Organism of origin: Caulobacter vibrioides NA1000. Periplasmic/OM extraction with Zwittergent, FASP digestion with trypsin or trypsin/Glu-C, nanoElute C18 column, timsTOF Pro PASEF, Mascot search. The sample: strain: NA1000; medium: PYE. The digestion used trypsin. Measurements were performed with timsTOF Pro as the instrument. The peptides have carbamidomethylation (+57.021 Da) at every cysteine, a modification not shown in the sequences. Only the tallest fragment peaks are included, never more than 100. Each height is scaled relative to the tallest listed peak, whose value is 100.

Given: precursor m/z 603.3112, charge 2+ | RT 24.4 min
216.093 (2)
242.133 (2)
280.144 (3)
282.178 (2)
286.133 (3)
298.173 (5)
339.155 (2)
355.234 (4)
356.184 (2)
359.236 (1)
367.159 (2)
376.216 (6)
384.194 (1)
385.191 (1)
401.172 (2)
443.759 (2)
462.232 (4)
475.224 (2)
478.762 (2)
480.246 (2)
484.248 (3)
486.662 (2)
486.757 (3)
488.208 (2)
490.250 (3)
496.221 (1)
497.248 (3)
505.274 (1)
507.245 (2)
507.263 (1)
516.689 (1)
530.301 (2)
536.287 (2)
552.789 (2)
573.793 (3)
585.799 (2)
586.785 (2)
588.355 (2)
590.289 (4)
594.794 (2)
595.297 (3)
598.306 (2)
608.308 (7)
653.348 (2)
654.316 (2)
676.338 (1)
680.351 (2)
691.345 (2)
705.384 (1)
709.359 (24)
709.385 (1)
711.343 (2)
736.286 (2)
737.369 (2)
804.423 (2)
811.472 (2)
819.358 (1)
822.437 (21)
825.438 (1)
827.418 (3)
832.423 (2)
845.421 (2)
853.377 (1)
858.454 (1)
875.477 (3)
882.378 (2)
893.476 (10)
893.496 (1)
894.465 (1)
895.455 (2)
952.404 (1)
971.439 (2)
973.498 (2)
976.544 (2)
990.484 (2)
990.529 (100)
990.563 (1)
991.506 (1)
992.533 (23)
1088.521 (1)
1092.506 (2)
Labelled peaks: y4 (376.216); y5 (507.263); y6 (608.308); y7 (709.359); y8 (822.437); y9 (893.476); y10 (990.529); y11^2 (552.789); b4 (384.194); y6-H2O (590.289); y7-H2O (691.345); y8-H2O (804.423); y9-H2O (875.477); y10-NH3 (973.498); y10-H2O^2 (486.757); b4-NH3 (367.159); b5-NH3 (480.246); b10-NH3 (971.439); precursor-NH3^2 (594.794)
Interpretation: TNPALTTMTGAK
Match confidence: near certain, 99%
Elemental formula: C50H88N14O18S
Calculated monoisotopic mass: 1204.6122 Da
Mass error: -3.6 ppm
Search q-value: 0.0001
Protein match: histidine kinase (cckA, A0A0H3C8Q4)
Residues: 224-235
Species: Caulobacter vibrioides
Cleavage: one end was not made by the enzyme
Order not shown by the fragments: T9-K12